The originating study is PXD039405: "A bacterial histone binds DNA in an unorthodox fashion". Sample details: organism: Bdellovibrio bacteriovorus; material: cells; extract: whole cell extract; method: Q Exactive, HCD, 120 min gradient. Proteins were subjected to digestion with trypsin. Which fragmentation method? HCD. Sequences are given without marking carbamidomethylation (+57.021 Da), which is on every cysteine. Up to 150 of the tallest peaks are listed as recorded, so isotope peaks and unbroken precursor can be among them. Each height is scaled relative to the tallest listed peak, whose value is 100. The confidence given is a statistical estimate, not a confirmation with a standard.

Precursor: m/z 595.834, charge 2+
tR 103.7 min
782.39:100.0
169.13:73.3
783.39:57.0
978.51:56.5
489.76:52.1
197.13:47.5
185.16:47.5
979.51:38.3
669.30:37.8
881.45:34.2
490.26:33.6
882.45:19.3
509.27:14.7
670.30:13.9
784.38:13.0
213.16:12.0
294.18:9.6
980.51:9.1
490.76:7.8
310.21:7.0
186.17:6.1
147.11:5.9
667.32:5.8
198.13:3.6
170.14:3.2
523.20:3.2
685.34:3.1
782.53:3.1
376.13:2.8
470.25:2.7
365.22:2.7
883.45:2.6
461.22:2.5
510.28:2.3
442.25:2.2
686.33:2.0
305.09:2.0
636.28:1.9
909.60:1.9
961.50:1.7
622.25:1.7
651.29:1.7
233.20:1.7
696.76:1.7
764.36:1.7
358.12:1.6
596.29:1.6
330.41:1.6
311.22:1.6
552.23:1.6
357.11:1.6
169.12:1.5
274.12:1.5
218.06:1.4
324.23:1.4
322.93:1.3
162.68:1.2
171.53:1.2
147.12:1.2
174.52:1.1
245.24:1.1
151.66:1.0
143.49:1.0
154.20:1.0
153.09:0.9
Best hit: LVPVLCGSAFK [near certain]
Mods: only the fixed ones
Molecular formula: C55H91N13O14S
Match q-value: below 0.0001
Source protein: Elongation factor G 2 (fusA2, Q6MP77)
Species: Bdellovibrio bacteriovorus
Order taken from the database: L1-V2, G7-S8
Matched peaks: 782.39 y7, 169.13 int VP-28, 783.39 y7 13C, 978.51 y9, 489.76 y9^2+, 197.13 int VP, 185.16 a2, 979.51 y9 13C, 669.30 y6, 881.45 y8, 490.26 y9^2+ 13C, 882.45 y8 13C, 509.27 y5, 670.30 y6 13C, 213.16 b2, 294.18 y2, 980.51 y9 13C2, 490.76 y9^2+ 13C2, 310.21 b3, 186.17 a2 13C, 147.11 y1, 198.13 int VP 13C, 170.14 int VP-28 13C, 376.13 int CGSA, 365.22 y3, 883.45 y8 13C2, 510.28 y5 13C, 305.09 int CGS, 651.29 y6-18, 311.22 b3 13C, 274.12 int LC, 218.06 int CG